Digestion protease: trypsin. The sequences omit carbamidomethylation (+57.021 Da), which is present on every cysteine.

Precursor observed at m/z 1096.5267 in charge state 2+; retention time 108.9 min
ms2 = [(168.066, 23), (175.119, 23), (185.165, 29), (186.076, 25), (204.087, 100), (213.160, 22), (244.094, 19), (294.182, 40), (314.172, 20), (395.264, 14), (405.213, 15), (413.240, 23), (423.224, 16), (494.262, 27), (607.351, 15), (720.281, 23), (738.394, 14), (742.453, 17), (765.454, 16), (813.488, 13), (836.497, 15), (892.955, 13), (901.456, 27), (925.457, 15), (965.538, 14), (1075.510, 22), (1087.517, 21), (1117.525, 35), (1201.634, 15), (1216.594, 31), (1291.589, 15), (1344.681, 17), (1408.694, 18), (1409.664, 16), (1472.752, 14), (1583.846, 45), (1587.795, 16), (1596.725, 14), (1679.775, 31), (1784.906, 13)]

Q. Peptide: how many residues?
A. Peptide length = 19 residues.

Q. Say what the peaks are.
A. 294.182: y2, 314.172: internal-LAE, 405.213: y3-H2O, 423.224: y3, 494.262: y4, 607.351: y5, 720.281: b7, 738.394: y6, 901.456: y7, 925.457: y15++, 1087.517: prec-H2O++, 1117.525: y9, 1216.594: y10, 1344.681: y11, 1587.795: y13

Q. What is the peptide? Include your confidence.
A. LGGDDFDKKVTDYMLAEFK
Match probability: 90%

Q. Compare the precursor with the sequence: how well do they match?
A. Taking 1096.5326 as the calculated m/z, the error equals -5.4 ppm.

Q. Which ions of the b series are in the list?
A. b7.

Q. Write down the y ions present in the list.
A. y2, y3, y4, y5, y6, y7, y9, y10, y11, y13 and y15.